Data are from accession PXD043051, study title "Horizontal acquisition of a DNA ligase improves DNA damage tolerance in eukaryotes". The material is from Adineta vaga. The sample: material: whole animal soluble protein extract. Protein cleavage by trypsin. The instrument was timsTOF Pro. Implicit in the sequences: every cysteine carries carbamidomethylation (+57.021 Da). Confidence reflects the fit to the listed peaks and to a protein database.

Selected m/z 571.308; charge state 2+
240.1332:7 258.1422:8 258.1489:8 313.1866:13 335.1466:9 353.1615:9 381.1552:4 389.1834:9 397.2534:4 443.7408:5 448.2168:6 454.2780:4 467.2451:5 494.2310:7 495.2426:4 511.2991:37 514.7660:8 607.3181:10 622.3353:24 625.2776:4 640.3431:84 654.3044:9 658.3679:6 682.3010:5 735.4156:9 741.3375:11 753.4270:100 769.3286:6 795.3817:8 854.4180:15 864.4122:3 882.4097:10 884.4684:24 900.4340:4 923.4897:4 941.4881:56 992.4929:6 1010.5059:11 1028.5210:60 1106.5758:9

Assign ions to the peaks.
{"397.2534": "y3", "454.2780": "y4", "511.2991": "y5", "640.3431": "y6", "753.4270": "y7", "884.4684": "y8", "941.4881": "y9", "1028.5210": "y10", "514.7660": "y10 2+", "258.1422": "b3", "389.1834": "b4", "882.4097": "b9", "622.3353": "y6-H2O", "735.4156": "y7-H2O", "1010.5059": "y10-H2O", "240.1332": "b3-H2O", "864.4122": "b9-H2O", "854.4180": "a9", "381.1552": "internal EGGH"}

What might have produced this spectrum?
LSGMIEGGHLK
Confidence: 0.99
Other contenders: -